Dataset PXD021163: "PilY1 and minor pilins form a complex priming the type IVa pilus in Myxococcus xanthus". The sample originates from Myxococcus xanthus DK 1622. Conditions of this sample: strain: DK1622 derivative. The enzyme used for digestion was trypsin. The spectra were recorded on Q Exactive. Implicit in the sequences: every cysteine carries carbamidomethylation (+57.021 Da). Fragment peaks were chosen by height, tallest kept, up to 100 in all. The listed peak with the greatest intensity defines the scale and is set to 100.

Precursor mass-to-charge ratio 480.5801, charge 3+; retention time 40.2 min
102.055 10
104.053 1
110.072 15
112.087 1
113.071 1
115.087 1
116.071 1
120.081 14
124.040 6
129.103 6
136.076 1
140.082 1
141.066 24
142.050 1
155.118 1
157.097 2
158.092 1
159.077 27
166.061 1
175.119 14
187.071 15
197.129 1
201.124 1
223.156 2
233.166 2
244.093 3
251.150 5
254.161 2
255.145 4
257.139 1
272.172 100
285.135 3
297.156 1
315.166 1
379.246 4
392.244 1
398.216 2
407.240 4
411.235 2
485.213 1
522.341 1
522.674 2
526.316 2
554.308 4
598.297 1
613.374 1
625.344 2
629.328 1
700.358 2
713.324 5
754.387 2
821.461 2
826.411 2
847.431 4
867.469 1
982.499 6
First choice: GEGVLHFAELDPR [0.99]
Mods: none
Calculated mass: 1438.7205 Da
Precursor error: -1.4 ppm
Share of listed intensity explained: 74%
Backbone bonds with an ion: 7 of 12
Precursor neutral mass: 1438.718 Da
Ion assignments: y1 +R = 175.119, y2 +P = 272.172, y5 +ELD = 629.328, y5(2+) = 315.166, y6 +A = 700.358, y7 +F = 847.431, b2 +GE = 187.071, b3 +G = 244.093, b6(2+) +VLH = 297.156, y1-NH3 = 158.092, y2-H2O = 254.161, y2-NH3 = 255.145, a2 = 159.077, GV-CO internal = 129.103, GV internal = 157.097, LH-CO internal = 223.156, LH internal = 251.150, HF-CO internal = 257.139, HF internal = 285.135, LHF internal = 398.216, GVLH internal = 407.240, HFAE internal = 485.213, immonium E = 102.055, immonium H = 110.072, immonium R-NH3 = 112.087, immonium F = 120.081